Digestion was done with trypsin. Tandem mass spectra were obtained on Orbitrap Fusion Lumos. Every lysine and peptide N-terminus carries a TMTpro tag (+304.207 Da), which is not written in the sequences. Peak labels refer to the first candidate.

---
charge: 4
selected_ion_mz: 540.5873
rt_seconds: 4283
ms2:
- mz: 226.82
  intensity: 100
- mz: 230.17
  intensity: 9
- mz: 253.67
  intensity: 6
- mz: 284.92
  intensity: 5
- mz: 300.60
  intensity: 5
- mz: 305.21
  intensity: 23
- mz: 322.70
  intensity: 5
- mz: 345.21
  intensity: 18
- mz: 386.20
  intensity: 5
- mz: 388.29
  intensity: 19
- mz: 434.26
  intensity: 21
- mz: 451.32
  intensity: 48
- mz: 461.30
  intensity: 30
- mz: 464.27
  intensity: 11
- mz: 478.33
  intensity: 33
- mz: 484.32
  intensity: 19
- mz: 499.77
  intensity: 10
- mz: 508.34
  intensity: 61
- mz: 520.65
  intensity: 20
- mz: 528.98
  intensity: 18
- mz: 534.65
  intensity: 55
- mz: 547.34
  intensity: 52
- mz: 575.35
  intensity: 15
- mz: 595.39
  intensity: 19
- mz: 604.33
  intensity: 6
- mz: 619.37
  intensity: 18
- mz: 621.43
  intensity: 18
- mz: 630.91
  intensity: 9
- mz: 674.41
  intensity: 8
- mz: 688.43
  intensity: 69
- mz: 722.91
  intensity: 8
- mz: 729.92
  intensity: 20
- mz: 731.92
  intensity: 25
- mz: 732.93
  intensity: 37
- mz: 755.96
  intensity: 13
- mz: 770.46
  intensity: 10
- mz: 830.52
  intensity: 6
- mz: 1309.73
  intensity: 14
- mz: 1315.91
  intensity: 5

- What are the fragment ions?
  305.21 tag ion; 434.26 b1; 451.32 y1; 508.34 y2; 547.34 b2; 595.39 b5++; 619.37 int. KAD; 621.43 y3; 630.91 b6++; 688.43 b7++

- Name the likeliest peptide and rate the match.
  ELPIKADYIGK - 99%

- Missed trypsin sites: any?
  The enzyme failed to cut after K5, giving a count of 1.